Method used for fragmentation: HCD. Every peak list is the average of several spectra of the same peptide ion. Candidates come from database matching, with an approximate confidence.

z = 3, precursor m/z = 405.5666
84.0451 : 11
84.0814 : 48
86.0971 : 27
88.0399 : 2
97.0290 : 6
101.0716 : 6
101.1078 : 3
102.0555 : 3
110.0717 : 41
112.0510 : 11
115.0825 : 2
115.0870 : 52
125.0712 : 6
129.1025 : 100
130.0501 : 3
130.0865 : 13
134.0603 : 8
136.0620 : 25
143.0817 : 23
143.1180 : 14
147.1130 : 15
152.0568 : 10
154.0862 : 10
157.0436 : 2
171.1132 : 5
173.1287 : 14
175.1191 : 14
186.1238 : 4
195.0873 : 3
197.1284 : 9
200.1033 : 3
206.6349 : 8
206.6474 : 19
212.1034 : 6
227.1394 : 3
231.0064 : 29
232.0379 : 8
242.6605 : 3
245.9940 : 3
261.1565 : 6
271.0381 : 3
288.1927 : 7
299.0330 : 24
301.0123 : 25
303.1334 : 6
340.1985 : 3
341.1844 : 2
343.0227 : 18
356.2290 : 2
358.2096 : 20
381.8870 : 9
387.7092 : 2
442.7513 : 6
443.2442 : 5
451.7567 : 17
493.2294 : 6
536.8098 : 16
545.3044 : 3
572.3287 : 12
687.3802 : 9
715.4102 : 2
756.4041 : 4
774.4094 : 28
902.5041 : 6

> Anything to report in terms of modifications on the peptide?
No modification to report.

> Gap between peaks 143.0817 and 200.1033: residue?
Here the gap is 57.0216, a match for glycine (G) with its residue mass of 57.0215.

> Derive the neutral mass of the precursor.
1213.678 Da, obtained as 3 × (m/z − 1.00728).

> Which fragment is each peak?
| m/z | ion |
|---|---|
| 147.1130 | y1 |
| 261.1565 | y2 |
| 358.2096 | y3 |
| 687.3802 | y7 |
| 774.4094 | y8 |
| 387.7092 | y8++ |
| 902.5041 | y9 |
| 451.7567 | y9++ |
| 536.8098 | y11++ |
| 572.3287 | y12++ |
| 381.8870 | y12+++ |
| 143.0817 | b2 |
| 200.1033 | b3 |
| 129.1025 | y1-H2O |
| 130.0865 | y1-NH3 |
| 340.1985 | y3-H2O |
| 341.1844 | y3-NH3 |
| 756.4041 | y8-H2O |
| 442.7513 | y9-H2O++ |
| 443.2442 | y9-NH3++ |
| 125.0712 | b2-H2O |
| 115.0870 | a2 |
| 84.0814 | Imm-K-NH3 |
| 86.0971 | Imm-L/I |
| 101.1078 | Imm-K |

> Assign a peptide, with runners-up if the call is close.
AAGIKSGSGKPNK
Confidence in the match: near certain